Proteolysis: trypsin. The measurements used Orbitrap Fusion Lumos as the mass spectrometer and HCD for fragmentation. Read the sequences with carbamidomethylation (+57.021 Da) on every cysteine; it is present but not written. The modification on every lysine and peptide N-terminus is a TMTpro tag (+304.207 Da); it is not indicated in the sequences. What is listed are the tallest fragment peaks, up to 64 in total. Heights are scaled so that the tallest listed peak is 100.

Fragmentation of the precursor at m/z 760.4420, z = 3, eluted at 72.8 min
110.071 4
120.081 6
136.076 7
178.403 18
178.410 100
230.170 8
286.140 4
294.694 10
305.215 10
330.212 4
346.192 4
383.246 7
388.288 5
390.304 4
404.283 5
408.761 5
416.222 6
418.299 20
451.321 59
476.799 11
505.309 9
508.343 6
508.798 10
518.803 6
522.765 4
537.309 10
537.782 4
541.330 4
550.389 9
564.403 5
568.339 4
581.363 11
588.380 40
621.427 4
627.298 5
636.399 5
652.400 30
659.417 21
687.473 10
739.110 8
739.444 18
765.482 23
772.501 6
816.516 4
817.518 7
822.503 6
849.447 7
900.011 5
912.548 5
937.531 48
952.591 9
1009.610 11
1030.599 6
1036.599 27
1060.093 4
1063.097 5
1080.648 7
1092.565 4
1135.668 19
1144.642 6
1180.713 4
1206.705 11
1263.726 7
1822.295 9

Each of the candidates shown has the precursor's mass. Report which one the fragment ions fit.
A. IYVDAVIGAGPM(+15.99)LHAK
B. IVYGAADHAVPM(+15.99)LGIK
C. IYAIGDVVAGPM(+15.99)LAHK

Chosen: C (IYAIGDVVAGPM(+15.99)LAHK). Count of matched b and y ions: 12 for A, 4 for B and 19 for C.

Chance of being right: 98%
Peak identities: y(1) +K = 451.321, y(2) +H = 588.380, y(2)²⁺ = 294.694, y(3) +A = 659.417, y(3)²⁺ = 330.212, y(4) +L = 772.501, y(6)²⁺ +PM(+15.99) = 508.798, y(7)²⁺ +G = 537.309, y(8) +A = 1144.642, b(1) +I = 418.299, b(2) +Y = 581.363, b(3) +A = 652.400, b(4) +I = 765.482, b(5) +G = 822.503, b(6) +D = 937.531, b(7) +V = 1036.599, b(8) +V = 1135.668, b(9) +A = 1206.705, b(10) +G = 1263.726, y(6)-CH4SO = 952.591, y(6)-CH4SO²⁺ = 476.799, y(7)-CH4SO = 1009.610, y(7)-CH4SO²⁺ = 505.309, y(8)-CH4SO = 1080.648, a(1) = 390.304, prec-CH4SO³⁺ = 739.110, internal IGD = 286.140, immonium H = 110.071, immonium Y = 136.076, cleaved tag = 305.215, prec-CH4SO³⁺+i = 739.444